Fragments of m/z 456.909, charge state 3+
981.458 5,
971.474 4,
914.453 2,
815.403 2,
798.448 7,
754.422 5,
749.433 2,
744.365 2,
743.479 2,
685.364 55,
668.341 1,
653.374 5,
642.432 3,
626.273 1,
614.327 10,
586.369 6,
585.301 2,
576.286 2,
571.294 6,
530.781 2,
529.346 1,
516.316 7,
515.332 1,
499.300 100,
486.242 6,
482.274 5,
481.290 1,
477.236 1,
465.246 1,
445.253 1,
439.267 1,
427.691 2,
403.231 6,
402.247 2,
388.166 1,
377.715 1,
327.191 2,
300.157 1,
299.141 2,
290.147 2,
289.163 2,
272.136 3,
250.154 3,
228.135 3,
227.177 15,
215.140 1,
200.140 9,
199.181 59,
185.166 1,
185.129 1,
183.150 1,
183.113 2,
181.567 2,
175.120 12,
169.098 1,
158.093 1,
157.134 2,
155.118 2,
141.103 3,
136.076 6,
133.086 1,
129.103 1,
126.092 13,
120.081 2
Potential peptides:
#1 NLK[Acetyl]GC[Carbamidomethyl]THILDR (confident, 99%)
Modified residues: acetylation on K3 and carbamidomethylation on C5 | Theoretical neutral mass: 1367.6980 Da | Cleavages seen: 9 of 10 | Source protein: Mitochondrial-processing peptidase subunit alpha (MAS2, P11914) | Protein positions: 56-66 | Organism: Saccharomyces cerevisiae | Measured neutral mass: 1367.705 Da | Order not fixed by the main ion series: N1-L2
Peak identities: 126.092 imm. K(ac)-NH3; 175.120 y1; 200.140 a2; 516.316 y4; 486.242 y8++; 571.294 y9++; 403.231 y3; 653.374 y5; 754.422 y6; 971.474 y8; 272.136 y2-H2O; 228.135 b2; 327.191 y5++; 290.147 y2; 914.453 y7; 377.715 y6++; 477.236 y8-H2O++; 158.093 y1-NH3
Likely co-fragmented peptide: LIADPINR/2 at m/z 456.27, with 227.177 b2; 289.163 y2; 402.247 y3; 499.300 y4; 614.327 y5; 685.364 y6; 798.448 y7

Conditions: organism=Saccharomyces cerevisiae. The study measures how much alanine is wrongly incorporated into yeast proteins when cells express one of 57 alanine tRNAs with altered anticodons. Each strain carries a single-copy plasmid with one tRNA variant under doxycycline induction, and the proteome is analysed by LC-MS/MS to detect substitutions of the codon-specified amino acid by alanine. Bead-beating lysis, reduction/alkylation, LysC digestion (or Sulfo-NHS acetylation plus trypsin for Lys variants), C18 stage-tip desalting; C18 nanoLC 95-min gradient, Orbitrap Eclipse data-dependent HCD MS/MS. Conditions of this sample: material: cells; medium: medium lacking leucine and uracil. Digestion protease: trypsin. Precursors were fragmented using HCD; instrument: Orbitrap Eclipse.